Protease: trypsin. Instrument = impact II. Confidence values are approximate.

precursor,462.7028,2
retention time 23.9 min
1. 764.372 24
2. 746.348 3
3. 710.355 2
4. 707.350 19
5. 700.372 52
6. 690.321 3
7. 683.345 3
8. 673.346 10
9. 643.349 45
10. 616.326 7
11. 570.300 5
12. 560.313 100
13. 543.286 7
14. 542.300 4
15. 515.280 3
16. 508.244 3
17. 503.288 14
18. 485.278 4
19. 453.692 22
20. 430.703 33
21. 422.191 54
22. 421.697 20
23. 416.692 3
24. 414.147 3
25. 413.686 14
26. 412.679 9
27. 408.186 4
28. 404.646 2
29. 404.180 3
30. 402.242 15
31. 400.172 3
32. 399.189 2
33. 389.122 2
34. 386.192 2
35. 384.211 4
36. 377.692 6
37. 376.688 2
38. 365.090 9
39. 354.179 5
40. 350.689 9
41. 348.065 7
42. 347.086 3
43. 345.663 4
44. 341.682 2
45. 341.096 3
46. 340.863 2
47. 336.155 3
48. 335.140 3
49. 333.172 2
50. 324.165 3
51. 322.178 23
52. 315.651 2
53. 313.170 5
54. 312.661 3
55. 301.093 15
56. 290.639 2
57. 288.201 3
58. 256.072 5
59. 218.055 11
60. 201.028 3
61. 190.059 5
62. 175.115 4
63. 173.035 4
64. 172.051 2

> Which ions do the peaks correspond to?
- 560.313: y5
- 700.372: y7-CH4SO
- 643.349: y6-CH4SO
- 430.703: prec-CH4SO^2
- 764.372: y7
- 322.178: y6-CH4SO^2
- 453.692: prec-H2O^2
- 707.350: y6
- 402.242: y3
- 301.093: b3-CH4SO
- 503.288: y4
- 218.055: b2
- 365.090: b3
- 543.286: y5-NH3
- 354.179: y6^2
- 542.300: y5-H2O
- 345.663: y6-NH3^2
- 175.115: y1
- 485.278: y4-H2O
- 746.348: y7-H2O
- 288.201: y2
- 347.086: b3-H2O
- 690.321: y6-NH3

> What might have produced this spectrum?
C[+57.0215]GM[+15.9949]GTNLR
How sure: 0.99

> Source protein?
Tail fibre protein (gp41, A9J7D2), residues 185 to 192.

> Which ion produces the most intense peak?
The ion observed at m/z 560.313 is y5. It represents the last 5 residues (GTNLR), charge 1+.

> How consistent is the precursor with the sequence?
Theory gives m/z 462.7049; the error is then -4.6 ppm.

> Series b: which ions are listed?
b2 and b3.